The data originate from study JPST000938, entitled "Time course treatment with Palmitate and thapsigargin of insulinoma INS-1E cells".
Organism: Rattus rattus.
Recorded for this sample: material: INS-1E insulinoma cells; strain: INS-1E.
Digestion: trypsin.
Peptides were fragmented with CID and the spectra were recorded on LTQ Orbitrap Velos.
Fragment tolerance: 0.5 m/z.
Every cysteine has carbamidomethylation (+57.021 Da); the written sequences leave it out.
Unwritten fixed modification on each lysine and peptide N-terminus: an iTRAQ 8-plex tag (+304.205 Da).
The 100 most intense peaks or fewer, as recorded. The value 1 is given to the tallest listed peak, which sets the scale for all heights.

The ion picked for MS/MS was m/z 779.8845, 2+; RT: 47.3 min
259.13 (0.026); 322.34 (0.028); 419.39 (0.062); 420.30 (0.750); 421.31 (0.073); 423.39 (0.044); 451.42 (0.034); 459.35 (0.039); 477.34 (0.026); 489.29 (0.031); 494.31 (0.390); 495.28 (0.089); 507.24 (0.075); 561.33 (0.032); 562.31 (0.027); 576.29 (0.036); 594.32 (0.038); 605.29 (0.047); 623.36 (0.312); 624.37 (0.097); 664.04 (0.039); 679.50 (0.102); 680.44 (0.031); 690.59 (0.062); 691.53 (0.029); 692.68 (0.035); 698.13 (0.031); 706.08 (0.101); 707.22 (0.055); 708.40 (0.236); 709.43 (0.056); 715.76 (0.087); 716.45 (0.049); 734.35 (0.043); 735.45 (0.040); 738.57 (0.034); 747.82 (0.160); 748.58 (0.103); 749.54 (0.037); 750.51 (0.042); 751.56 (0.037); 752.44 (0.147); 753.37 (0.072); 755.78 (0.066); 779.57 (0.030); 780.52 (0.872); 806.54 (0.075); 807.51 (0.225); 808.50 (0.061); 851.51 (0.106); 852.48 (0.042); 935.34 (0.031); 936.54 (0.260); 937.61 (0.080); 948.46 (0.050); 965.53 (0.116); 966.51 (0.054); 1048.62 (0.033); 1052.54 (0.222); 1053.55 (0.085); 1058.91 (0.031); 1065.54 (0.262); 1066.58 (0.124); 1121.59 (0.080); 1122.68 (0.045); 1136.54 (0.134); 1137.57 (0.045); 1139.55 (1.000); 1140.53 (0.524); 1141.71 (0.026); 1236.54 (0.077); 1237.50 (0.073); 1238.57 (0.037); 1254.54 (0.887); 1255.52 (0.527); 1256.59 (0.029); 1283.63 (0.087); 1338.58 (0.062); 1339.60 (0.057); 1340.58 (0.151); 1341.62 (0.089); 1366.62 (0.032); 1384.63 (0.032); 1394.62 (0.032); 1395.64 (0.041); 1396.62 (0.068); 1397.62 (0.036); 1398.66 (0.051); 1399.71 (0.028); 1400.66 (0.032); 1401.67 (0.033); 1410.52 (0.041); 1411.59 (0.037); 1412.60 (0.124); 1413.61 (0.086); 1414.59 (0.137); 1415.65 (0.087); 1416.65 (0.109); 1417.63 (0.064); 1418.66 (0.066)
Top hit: DSSNVEEAFTR
ID confidence: firm
Modifications: only the fixed ones; Monoisotopic mass: 1557.7578 Da; Precursor mass error: -2.1 ppm; Intensity explained: 53%; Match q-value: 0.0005; Measured neutral mass: 1557.754 Da
Peak assignments:
423.39 y3
494.31 y4
623.36 y5
752.44 y6
851.51 y7
965.53 y8
1052.54 y9
1139.55 y10
420.30 b1
507.24 b2
594.32 b3
708.40 b4
807.51 b5
936.54 b6
1065.54 b7
1136.54 b8
1283.63 b9
1384.63 b10
477.34 y4-NH3
605.29 y5-H2O
734.35 y6-H2O
948.46 y8-NH3
1121.59 y10-H2O
489.29 b2-H2O
576.29 b3-H2O
1048.62 b7-NH3
1366.62 b10-H2O
421.31 b1 isotope
495.28 y4 isotope
624.37 y5 isotope
709.43 b4 isotope
753.37 y6 isotope
808.50 b5 isotope
852.48 y7 isotope
937.61 b6 isotope
966.51 y8 isotope
1053.55 y9 isotope
1066.58 b7 isotope
1122.68 y10-H2O isotope
1137.57 b8 isotope
1140.53 y10 isotope